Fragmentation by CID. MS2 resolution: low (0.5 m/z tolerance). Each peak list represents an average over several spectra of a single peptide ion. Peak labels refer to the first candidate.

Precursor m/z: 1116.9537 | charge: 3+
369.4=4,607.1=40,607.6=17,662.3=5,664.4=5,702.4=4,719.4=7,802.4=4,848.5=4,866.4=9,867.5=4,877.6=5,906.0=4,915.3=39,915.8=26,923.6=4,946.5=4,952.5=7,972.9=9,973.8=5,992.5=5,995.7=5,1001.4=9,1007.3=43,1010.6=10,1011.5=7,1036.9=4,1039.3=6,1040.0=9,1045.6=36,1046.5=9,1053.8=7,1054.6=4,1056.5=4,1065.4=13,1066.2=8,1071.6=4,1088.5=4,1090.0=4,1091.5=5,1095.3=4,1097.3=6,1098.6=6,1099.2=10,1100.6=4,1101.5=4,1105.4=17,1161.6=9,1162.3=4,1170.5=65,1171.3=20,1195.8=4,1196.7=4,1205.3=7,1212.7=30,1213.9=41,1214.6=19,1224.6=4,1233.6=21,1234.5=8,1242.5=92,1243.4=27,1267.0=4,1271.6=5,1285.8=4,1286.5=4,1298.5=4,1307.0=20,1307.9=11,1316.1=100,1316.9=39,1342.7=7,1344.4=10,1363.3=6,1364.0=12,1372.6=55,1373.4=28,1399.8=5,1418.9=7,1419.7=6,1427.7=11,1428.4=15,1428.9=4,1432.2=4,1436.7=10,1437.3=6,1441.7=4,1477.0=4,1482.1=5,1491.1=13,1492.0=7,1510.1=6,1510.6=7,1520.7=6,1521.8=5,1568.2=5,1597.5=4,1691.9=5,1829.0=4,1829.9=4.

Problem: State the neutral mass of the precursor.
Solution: It comes to 3347.839 Da, via (m/z − 1.00728) × 3.

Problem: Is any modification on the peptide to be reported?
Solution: No, none to report.

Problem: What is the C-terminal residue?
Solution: Arginine [R].

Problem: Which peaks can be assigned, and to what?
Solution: 1212.7 = y11, 607.1 = y11^2+, 664.4 = y12^2+, 1829.0 = y16, 972.9 = y17^2+, 1065.4 = y19^2+, 1170.5 = y21^2+, 1213.9 = y22^2+, 1242.5 = y23^2+, 1316.1 = y24^2+, 1372.6 = y25^2+, 1436.7 = y26^2+, 1510.1 = y27^2+, 1007.3 = y27^3+, 1045.6 = y28^3+, 719.4 = b6, 866.4 = b7, 923.6 = b8, 1010.6 = b9, 1520.7 = b14, 1491.1 = b27^2+, 702.4 = b6-NH3, 848.5 = b7-H2O, 992.5 = b9-H2O, 915.3 = y16^2+ or y25^3+, 1161.6 = y21-H2O^2+ or y21-NH3^2+, 1233.6 = y23-H2O^2+ or y23-NH3^2+, 1307.0 = b24^2+ or y24-H2O^2+, 1427.7 = y26-H2O^2+ or y26-NH3^2+, 867.5 = b7 M+1, 1521.8 = b14 M+1, 1829.9 = y16 M+1

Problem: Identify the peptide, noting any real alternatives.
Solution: {"SKDFQLFGSPLGKDLLFKDSAFGLLRVPPR": "99%"}

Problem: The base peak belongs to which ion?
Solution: The ion observed at m/z 1316.1 is y24^2+. It represents the last 24 residues (FGSPLGKDLLFKDSAFGLLRVPPR), charge 2+.

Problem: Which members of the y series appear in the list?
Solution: y11, y12, y16, y17, y19, y21, y22, y23, y24, y25, y26, y27 and y28.